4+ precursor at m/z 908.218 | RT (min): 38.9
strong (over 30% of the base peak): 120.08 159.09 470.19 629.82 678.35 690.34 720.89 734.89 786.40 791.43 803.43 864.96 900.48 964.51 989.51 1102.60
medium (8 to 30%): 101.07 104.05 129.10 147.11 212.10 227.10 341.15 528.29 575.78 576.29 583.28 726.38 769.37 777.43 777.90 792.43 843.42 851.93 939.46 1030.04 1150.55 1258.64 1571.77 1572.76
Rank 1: VGLHTQGHTVNNPLLFAQMPENELWINSAEAAK (prob. 90%)
Mods: none; Formula: C161H249N45O49S; Theoretical neutral mass: 3628.8097 Da; Intensity explained: 81%; Backbone bonds with an ion: 14 of 32; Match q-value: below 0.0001; Source protein: Thiosulfate reductase (C3Y92_16355, A0A4P6HN92); Protein positions: 577-609
Matched peaks:
- 101.07: Imm-Q
- 104.05: Imm-M
- 120.08: Imm-F
- 129.10: a(2)
- 147.11: y(1)
- 159.09: Imm-W
- 212.10: int(NP)
- 227.10: int(PE)
- 341.15: int(PEN)
- 576.29: y(6)
- 583.28: int(PENEL)
- 629.82: b(12)++
- 678.35: b(13)++
- 690.34: y(7)
- 726.38: b(14)-NH3++
- 734.89: b(14)++
- 786.40: y(14)++
- 791.43: b(15)++
- 803.43: y(8)
- 843.42: b(23)+++
- 864.96: b(16)++
- 900.48: b(17)++
- 964.51: b(18)++
- 989.51: y(9)
- 1030.04: b(19)++
- 1102.60: y(10)
- 1258.64: b(12)
- 1571.77: y(14)

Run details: Sample conditions: material: cells; genotype: wild type; treatment: electron donor: methanol; dose: 20 mM; medium: sulfate basal medium with cobalt and vitamin B12; time: mid-exponential phase. Protein digestion was performed with trypsin. Peptides were fragmented with HCD and the spectra were recorded on Orbitrap Exploris 480.